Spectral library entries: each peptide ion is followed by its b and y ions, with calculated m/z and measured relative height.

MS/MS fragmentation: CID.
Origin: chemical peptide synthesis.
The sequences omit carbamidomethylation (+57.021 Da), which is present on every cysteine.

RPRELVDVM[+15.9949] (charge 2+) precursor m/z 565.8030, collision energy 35
166.053 ... 21 y1, 254.161 ... 44 b2, 265.122 ... 20 y2, 270.156 ... 7 b4^2+, 326.698 ... 10 b5^2+
376.232 ... 28 b6^2+, 380.149 ... 13 y3, 410.262 ... 15 b3, 433.746 ... 999 b7^2+, 439.226 ... 4 y7^2+
479.217 ... 1 y4, 483.280 ... 100 b8^2+, 487.752 ... 5 y8^2+, 539.305 ... 14 b4, 592.301 ... 10 y5
652.389 ... 5 b5, 721.344 ... 3 y6, 751.457 ... 7 b6, 866.484 ... 16 b7, 877.445 ... 39 y7
965.553 ... 14 b8, 974.498 ... 6 y8

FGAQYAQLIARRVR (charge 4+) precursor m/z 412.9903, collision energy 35
144.101 ... 1 y3^3+, 175.119 ... 6 y1, 196.135 ... 1 y4^3+, 205.097 ... 36 b2, 219.814 ... 3 y5^3+
257.508 ... 6 y6^3+, 274.187 ... 1 y2, 276.134 ... 10 b3, 293.698 ... 4 y4^2+, 295.203 ... 5 y7^3+
329.217 ... 5 y5^2+, 385.759 ... 20 y6^2+, 404.193 ... 9 b4, 430.288 ... 1 y3, 442.301 ... 48 y7^2+
459.258 ... 93 b12^3+, 492.281 ... 11 b13^3+, 501.295 ... 999 y13^3+, 506.330 ... 55 y8^2+, 541.849 ... 77 y9^2+
567.256 ... 16 b5, 586.390 ... 2 y4, 610.333 ... 2 b11^2+, 623.381 ... 71 y10^2+, 638.293 ... 4 b6
657.427 ... 1 y5, 687.410 ... 29 y11^2+, 688.383 ... 5 b12^2+, 751.439 ... 1 y13^2+, 766.352 ... 3 b7
770.511 ... 1 y6, 879.436 ... 1 b8, 992.520 ... 1 b9, 1063.557 ... 1 b10

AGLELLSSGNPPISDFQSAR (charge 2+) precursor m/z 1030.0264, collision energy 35
333.188 ... 13 y3, 371.193 ... 4 b4, 461.247 ... 10 y4, 484.277 ... 21 b5, 559.285 ... 6 y10^2+
597.361 ... 64 b6, 608.315 ... 41 y5, 684.393 ... 31 b7, 723.342 ... 50 y6, 731.850 ... 4 y14^2+
771.425 ... 29 b8, 788.392 ... 7 y15^2+, 810.374 ... 186 y7, 828.446 ... 28 b9, 844.934 ... 25 y16^2+
909.455 ... 15 y17^2+, 923.458 ... 7 y8, 942.489 ... 321 b10, 965.997 ... 6 y18^2+, 994.508 ... 10 y19^2+
1020.511 ... 65 y9, 1039.542 ... 7 b11, 1117.564 ... 999 y10, 1136.595 ... 3 b12, 1231.607 ... 86 y11
1249.679 ... 64 b13, 1288.628 ... 115 y12, 1336.711 ... 17 b14, 1375.660 ... 93 y13, 1451.738 ... 21 b15
1462.692 ... 123 y14, 1575.776 ... 19 y15, 1598.806 ... 7 b16, 1688.860 ... 3 y16, 1726.865 ... 17 b17
1813.897 ... 6 b18, 1817.903 ... 1 y17, 1884.934 ... 15 b19, 1930.987 ... 1 y18

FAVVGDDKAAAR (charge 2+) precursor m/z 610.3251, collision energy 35
175.119 ... 8 y1, 219.113 ... 212 b2, 246.156 ... 14 y2, 316.180 ... 20 y6^2+, 317.193 ... 31 y3
318.181 ... 268 b3, 373.693 ... 11 y7^2+, 388.230 ... 81 y4, 402.204 ... 95 y8^2+, 417.250 ... 45 b4
451.738 ... 509 y9^2+, 474.271 ... 12 b5, 501.272 ... 542 y10^2+, 516.325 ... 162 y5, 523.269 ... 2 b11^2+
536.791 ... 163 y11^2+, 589.298 ... 43 b6, 631.352 ... 151 y6, 704.325 ... 47 b7, 746.379 ... 140 y7
803.401 ... 999 y8, 832.420 ... 16 b8, 902.469 ... 474 y9, 903.457 ... 178 b9, 974.494 ... 13 b10
1001.537 ... 92 y10, 1045.531 ... 32 b11, 1072.575 ... 4 y11

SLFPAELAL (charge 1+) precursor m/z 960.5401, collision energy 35
316.223 ... 10 y3, 348.192 ... 4 b3, 445.245 ... 29 b4, 445.266 ... 29 y4, 516.282 ... 30 b5
516.303 ... 30 y5, 613.356 ... 774 y6, 645.324 ... 179 b6, 758.408 ... 631 b7, 760.424 ... 330 y7
829.445 ... 999 b8, 873.508 ... 2 y8

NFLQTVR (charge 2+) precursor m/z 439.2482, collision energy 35
175.119 ... 50 y1, 252.150 ... 3 y4^2+, 262.119 ... 394 b2, 274.187 ... 46 y2, 308.692 ... 31 y5^2+
375.203 ... 413 b3, 375.235 ... 413 y3, 382.227 ... 81 y6^2+, 503.261 ... 432 b4, 503.294 ... 432 y4
604.309 ... 16 b5, 616.378 ... 999 y5, 703.377 ... 18 b6, 763.446 ... 27 y6

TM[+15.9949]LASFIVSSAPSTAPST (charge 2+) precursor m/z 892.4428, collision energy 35
249.090 ... 2 b2, 304.150 ... 241 y3, 362.174 ... 10 b3, 375.187 ... 79 y4, 433.212 ... 42 b4
476.235 ... 34 y5, 520.244 ... 45 b5, 563.267 ... 25 y6, 660.320 ... 999 y7, 667.312 ... 83 b6
731.357 ... 424 y8, 780.396 ... 247 b7, 818.389 ... 343 y9, 879.464 ... 613 b8, 905.421 ... 320 y10
966.496 ... 137 b9, 1004.490 ... 318 y11, 1053.529 ... 190 b10, 1117.573 ... 160 y12, 1124.566 ... 447 b11
1221.618 ... 26 b12, 1264.642 ... 55 y13, 1308.650 ... 18 b13, 1351.674 ... 76 y14, 1409.698 ... 92 b14
1422.711 ... 16 y15, 1480.735 ... 460 b15, 1535.795 ... 4 y16, 1577.788 ... 5 b16

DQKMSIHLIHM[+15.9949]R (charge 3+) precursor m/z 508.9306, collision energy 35
175.119 ... 21 y1, 230.110 ... 29 y3^2+, 244.093 ... 131 b2, 252.118 ... 5 b4^2+, 286.652 ... 20 y4^2+
295.634 ... 9 b5^2+, 322.154 ... 40 y2, 343.194 ... 106 y5^2+, 352.176 ... 2 b6^2+, 372.188 ... 22 b3
411.724 ... 150 y6^2+, 420.705 ... 335 b7^2+, 459.213 ... 338 y3, 468.266 ... 72 y7^2+, 477.247 ... 264 b8^2+
503.228 ... 44 b4, 511.782 ... 32 y8^2+, 533.789 ... 76 b9^2+, 572.297 ... 343 y4, 577.302 ... 759 y9^2+
590.260 ... 14 b5, 602.319 ... 59 b10^2+, 641.350 ... 999 y10^2+, 675.836 ... 38 b11^2+, 685.381 ... 243 y5
703.344 ... 52 b6, 705.379 ... 15 y11^2+, 822.440 ... 32 y6, 840.403 ... 59 b7, 935.524 ... 6 y7
953.487 ... 9 b8, 1022.556 ... 4 y8, 1066.571 ... 5 b9, 1153.597 ... 1 y9

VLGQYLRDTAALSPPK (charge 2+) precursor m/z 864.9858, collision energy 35
244.166 ... 26 y2, 270.181 ... 2 b3, 341.218 ... 489 y3, 392.732 ... 3 y8^2+, 398.240 ... 7 b4
428.250 ... 153 y4, 450.245 ... 2 y9^2+, 473.261 ... 2 b8^2+, 541.334 ... 31 y5, 559.304 ... 11 b10^2+
561.303 ... 13 b5, 584.838 ... 28 y11^2+, 594.822 ... 31 b11^2+, 612.372 ... 32 y6, 651.364 ... 2 b12^2+
666.370 ... 8 y12^2+, 674.387 ... 5 b6, 683.409 ... 18 y7, 730.399 ... 14 y13^2+, 743.407 ... 36 b14^2+
758.910 ... 89 y14^2+, 784.456 ... 126 y8, 791.933 ... 5 b15^2+, 815.452 ... 24 y15^2+, 830.488 ... 37 b7
899.483 ... 27 y9, 945.515 ... 156 b8, 1046.563 ... 23 b9, 1055.584 ... 22 y10, 1117.600 ... 72 b10
1168.668 ... 21 y11, 1188.637 ... 131 b11, 1301.721 ... 365 b12, 1331.732 ... 11 y12, 1388.753 ... 999 b13
1459.790 ... 3 y13, 1485.806 ... 4 b14, 1516.812 ... 5 y14, 1582.859 ... 1 b15, 1629.896 ... 1 y15

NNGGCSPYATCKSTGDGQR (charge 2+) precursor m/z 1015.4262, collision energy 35
303.178 ... 5 y2, 343.136 ... 32 b4, 360.199 ... 999 y3, 475.226 ... 63 y4, 503.167 ... 6 b5
532.247 ... 183 y5, 555.254 ... 36 y10^2+, 590.199 ... 18 b6, 633.295 ... 201 y6, 672.304 ... 10 y12^2+
687.252 ... 19 b7, 699.282 ... 8 b13^2+, 720.327 ... 852 y7, 749.806 ... 11 b14^2+, 764.346 ... 93 y14^2+
778.317 ... 34 b15^2+, 835.830 ... 58 b16^2+, 844.362 ... 106 y15^2+, 848.422 ... 201 y8, 850.315 ... 35 b8
864.341 ... 32 b17^2+, 872.872 ... 146 y16^2+, 901.383 ... 569 y17^2+, 921.352 ... 51 b9, 928.370 ... 9 b18^2+
958.405 ... 292 y18^2+, 1008.453 ... 141 y9, 1022.400 ... 4 b10, 1109.500 ... 757 y10, 1180.537 ... 597 y11
1182.430 ... 35 b11, 1310.525 ... 70 b12, 1343.601 ... 86 y12, 1440.654 ... 908 y13, 1498.605 ... 58 b14
1527.686 ... 239 y14, 1555.626 ... 36 b15, 1670.653 ... 877 b16, 1744.738 ... 38 y16, 1801.759 ... 19 y17
1855.733 ... 23 b18

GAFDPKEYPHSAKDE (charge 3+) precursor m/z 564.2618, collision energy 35
196.095 ... 1 y3^2+, 263.087 ... 172 y2, 275.129 ... 3 y5^2+, 276.134 ... 36 b3, 343.659 ... 104 y6^2+
373.179 ... 7 b7^2+, 391.161 ... 142 b4, 391.182 ... 142 y3, 392.185 ... 84 y7^2+, 454.711 ... 21 b8^2+
462.219 ... 44 y4, 473.717 ... 117 y8^2+, 488.214 ... 11 b5, 503.237 ... 16 b9^2+, 538.238 ... 25 y9^2+
549.251 ... 196 y5, 571.767 ... 15 b10^2+, 602.286 ... 20 y10^2+, 615.283 ... 42 b11^2+, 616.309 ... 11 b6
650.801 ... 999 b12^2+, 650.812 ... 999 y11^2+, 686.310 ... 72 y6, 708.326 ... 82 y12^2+, 714.849 ... 68 b13^2+
745.352 ... 137 b7, 772.362 ... 72 b14^2+, 781.860 ... 108 y13^2+, 783.363 ... 68 y7, 817.378 ... 1 y14^2+
908.415 ... 98 b8, 946.427 ... 17 y8, 1005.468 ... 13 b9, 1075.469 ... 26 y9, 1142.526 ... 2 b10
1203.564 ... 2 y10, 1229.559 ... 1 b11, 1300.596 ... 2 b12, 1300.617 ... 2 y11